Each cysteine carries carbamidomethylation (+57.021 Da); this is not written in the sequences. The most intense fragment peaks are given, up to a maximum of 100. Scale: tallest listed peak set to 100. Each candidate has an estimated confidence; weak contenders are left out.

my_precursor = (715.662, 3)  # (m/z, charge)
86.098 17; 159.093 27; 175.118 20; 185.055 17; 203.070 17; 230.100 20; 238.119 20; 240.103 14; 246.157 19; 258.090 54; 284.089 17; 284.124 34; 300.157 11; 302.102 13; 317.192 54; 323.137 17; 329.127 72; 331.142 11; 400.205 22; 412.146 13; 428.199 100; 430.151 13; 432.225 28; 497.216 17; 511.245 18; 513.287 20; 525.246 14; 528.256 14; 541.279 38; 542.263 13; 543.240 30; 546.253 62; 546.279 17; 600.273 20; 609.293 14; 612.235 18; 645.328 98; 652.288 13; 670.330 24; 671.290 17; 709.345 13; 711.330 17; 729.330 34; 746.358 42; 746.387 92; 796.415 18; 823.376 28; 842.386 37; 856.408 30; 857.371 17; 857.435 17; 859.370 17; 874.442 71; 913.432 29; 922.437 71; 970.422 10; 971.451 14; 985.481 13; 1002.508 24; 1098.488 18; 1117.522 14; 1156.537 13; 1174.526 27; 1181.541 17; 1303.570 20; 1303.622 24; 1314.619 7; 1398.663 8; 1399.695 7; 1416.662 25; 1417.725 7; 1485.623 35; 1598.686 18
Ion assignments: 86.098 -> immonium L/I; 175.118 -> y1; 185.055 -> b2-H2O; 203.070 -> b2; 246.157 -> y2; 258.090 -> internal-PC; 284.124 -> b3-H2O; 300.157 -> internal-IEG; 317.192 -> y3; 329.127 -> internal-PCA; 331.142 -> internal-CAV; 428.199 -> internal-VPCA; 432.225 -> y4; 528.256 -> y5-H2O; 541.279 -> internal-PCAVI; 546.253 -> y5; 612.235 -> b6-H2O; 645.328 -> y6; 652.288 -> y12 2+; 729.330 -> b7; 746.387 -> y7; 874.442 -> y8; 913.432 -> y17-H2O 2+; 922.437 -> y17 2+; 971.451 -> b9; 985.481 -> y9-NH3; 1002.508 -> y9; 1117.522 -> y10; 1156.537 -> y11-H2O; 1174.526 -> y11; 1303.570 -> y12; 1398.663 -> y13-H2O; 1416.662 -> y13
Peptide: DSVPCAVIEGDQQTVNDAAR
Assignment confidence: good, 90%
Competing matches: none in contention
Calculated monoisotopic mass: 2143.9804 Da
Bonds covered: 15 of 19
Measured neutral mass: 2143.964 Da

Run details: The sample was taken from Escherichia coli. Experimental condition: extract: phosphopeptide enrichment. Protease for the digest: trypsin. The data come from TripleTOF 5600.